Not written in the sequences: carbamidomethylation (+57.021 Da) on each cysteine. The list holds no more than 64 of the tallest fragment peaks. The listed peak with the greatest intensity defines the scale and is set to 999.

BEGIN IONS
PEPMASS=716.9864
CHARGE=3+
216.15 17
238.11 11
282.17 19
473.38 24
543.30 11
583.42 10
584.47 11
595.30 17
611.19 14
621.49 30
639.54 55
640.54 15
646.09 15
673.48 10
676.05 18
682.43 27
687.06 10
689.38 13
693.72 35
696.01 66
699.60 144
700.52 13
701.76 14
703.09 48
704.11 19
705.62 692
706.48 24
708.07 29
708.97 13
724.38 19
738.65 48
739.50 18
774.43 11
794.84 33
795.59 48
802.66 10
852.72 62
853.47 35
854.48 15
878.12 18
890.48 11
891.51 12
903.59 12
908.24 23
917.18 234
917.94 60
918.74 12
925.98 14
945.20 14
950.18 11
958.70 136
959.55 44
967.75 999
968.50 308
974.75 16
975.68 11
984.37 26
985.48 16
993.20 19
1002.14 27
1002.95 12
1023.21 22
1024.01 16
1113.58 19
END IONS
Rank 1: SQTEDIAYKEMEEFWDK
Chance of being right: 99%
Calculated monoisotopic mass: 2147.9358 Da
Explained intensity: 45%
Precursor neutral mass: 2147.937 Da
Order taken from the database: S1-Q2, K9-E10, E12-D16
Peak labels:
  621.49 y9(2+)
  703.09 y10(2+)
  738.65 y11(2+)
  794.84 y12(2+)
  852.72 y13(2+)
  853.47 y6
  854.48 y6 isotope
  917.18 y14(2+)
  958.70 y15-H2O(2+)
  967.75 y15(2+)
  984.37 y7
  985.48 y7 isotope
  1002.14 b16(2+)

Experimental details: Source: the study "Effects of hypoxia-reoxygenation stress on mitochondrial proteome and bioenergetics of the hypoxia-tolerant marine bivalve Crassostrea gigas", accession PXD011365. In terms of species, the sample is from Magallana gigas. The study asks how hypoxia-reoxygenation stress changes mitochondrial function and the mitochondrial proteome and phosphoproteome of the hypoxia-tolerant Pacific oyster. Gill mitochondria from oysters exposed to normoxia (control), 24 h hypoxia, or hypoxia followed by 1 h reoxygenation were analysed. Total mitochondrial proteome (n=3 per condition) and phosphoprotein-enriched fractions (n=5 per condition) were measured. Gill mitochondria isolated; total proteins separated by 1D PAGE and in-gel trypsin digested (LTQ Orbitrap Classic), or phosphoproteins enriched with Pro-Q Diamond, short 1D PAGE cleanup, in-gel digestion, StageTips; C18 nanoLC, data-dependent CID MS/MS on LTQ Orbitrap Velos. Sample details: material: gill mitochondria; extract: phosphoprotein-enriched mitochondrial proteins. Digestion was done with trypsin. Expect fragment mass errors of up to 0.5 m/z.